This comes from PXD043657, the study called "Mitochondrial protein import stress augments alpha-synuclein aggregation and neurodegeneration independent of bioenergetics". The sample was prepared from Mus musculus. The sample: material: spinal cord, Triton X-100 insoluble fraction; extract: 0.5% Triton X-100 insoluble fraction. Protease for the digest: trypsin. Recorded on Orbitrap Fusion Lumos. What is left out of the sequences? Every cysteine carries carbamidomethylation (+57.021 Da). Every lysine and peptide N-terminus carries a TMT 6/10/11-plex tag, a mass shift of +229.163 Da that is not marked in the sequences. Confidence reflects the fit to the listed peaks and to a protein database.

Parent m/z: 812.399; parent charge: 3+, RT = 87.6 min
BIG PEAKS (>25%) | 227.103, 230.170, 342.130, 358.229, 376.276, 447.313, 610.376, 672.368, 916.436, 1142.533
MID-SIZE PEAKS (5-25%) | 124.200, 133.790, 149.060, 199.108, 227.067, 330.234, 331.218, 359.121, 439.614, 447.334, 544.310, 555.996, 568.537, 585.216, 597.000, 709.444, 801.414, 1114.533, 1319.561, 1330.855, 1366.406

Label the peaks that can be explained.
916.436 b5, 610.376 y3, 447.313 y2, 358.229 b1, 342.130 internal-EDP, 376.276 y1, 230.170 cleaved tag, 1142.533 b7, 672.368 b3, 227.103 internal-PE, 199.108 internal-PE-CO, 330.234 a1, 801.414 b4, 709.444 y4, 544.310 b2, 585.216 internal-PEDEN, 359.121 internal-DEN, 1114.533 a7

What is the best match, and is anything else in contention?
QWQEDPEPEDENVYAK
Assignment confidence: confident

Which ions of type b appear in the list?
b1, b2, b3, b4, b5 and b7.

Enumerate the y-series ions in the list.
y1, y2, y3 and y4.

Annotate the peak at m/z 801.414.
m/z 801.414 is b4: the first 4 residues (QWQE), charge 1+.